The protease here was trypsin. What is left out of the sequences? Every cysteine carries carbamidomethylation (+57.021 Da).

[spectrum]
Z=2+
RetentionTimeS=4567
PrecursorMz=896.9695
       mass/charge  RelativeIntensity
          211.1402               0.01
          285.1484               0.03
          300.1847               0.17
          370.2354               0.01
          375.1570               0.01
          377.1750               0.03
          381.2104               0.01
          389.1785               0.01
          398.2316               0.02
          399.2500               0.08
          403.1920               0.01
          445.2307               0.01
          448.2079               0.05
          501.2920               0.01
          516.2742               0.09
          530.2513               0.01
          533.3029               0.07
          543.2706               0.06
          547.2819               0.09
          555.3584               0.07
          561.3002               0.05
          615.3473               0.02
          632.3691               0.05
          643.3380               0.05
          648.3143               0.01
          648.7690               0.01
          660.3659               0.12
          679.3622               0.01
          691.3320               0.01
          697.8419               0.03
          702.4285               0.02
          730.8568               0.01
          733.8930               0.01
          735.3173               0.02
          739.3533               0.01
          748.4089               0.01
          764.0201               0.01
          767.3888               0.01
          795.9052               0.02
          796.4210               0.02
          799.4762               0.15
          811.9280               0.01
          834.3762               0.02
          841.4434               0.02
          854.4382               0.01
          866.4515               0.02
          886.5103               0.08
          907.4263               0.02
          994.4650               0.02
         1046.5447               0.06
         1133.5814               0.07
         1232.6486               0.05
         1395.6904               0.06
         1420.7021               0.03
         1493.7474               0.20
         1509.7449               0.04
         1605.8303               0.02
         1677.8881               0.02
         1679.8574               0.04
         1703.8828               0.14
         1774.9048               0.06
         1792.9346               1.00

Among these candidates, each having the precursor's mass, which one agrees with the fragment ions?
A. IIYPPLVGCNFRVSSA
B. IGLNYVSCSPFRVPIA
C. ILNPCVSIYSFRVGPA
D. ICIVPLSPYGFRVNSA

B

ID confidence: 0.99
Peak annotations:
* 1792.9346 = p
* 1493.7474 = b13
* 799.4762 = y7
* 1703.8828 = b15
* 660.3659 = b6
* 886.5103 = y8
* 1133.5814 = y10
* 555.3584 = y5
* 533.3029 = a5
* 1395.6904 = y12
* 1046.5447 = y9
* 561.3002 = b5
* 632.3691 = a6
* 643.3380 = b6-NH3
* 1232.6486 = y11
* 1679.8574 = y15
* 1509.7449 = y13
* 697.8419 = b12++
* 907.4263 = b8
* 702.4285 = y6
* 1605.8303 = y14-NH3
* 994.4650 = b9
* 795.9052 = b14++
* 811.9280 = y14++
* 381.2104 = b4-NH3